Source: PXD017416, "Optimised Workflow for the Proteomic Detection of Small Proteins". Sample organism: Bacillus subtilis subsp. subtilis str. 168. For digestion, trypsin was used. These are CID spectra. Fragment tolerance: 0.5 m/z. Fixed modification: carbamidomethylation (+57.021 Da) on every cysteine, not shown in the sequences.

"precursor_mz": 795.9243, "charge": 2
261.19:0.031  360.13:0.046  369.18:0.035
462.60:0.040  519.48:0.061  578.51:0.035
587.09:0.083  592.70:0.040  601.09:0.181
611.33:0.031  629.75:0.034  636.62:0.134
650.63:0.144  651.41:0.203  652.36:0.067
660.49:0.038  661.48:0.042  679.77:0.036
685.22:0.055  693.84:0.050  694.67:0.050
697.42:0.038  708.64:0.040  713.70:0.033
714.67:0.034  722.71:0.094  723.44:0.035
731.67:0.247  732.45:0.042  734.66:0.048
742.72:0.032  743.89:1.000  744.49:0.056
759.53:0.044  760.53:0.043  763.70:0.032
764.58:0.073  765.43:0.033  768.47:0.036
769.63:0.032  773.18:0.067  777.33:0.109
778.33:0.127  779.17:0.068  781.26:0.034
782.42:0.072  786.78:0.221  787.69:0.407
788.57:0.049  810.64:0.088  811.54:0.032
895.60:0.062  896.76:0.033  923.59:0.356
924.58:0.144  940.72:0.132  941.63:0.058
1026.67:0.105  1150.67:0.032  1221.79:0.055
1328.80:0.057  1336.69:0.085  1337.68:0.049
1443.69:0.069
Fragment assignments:
y6: 651.41
y7 +L: 764.58
b6: 714.67
b8 +LL: 940.72
b10^2 +PY: 601.09
b11^2 +V: 650.63
b13^2 +SG: 722.71
b6-NH3: 697.42
b7-NH3: 810.64
b8-NH3: 923.59
precursor-H2O^2: 786.78
y6 iso1: 652.36
y7 iso1: 765.43
b7-NH3 iso1: 811.54
b8-NH3 iso1: 924.58
b8 iso1: 941.63
Putative peptide: RARQMALLPYVSGE
Est. probability: 0.99
PTMs: none
Chemical formula: C69H115N21O20S
Bonds covered: 6 of 13
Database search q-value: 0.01
Protein match: Small ribosomal subunit protein bS18 (rpsR, P21475)
Location: 66-79
Observed mass: 1589.834 Da
Order not shown by the fragments: R1-A6, P9-Y10, S12-G13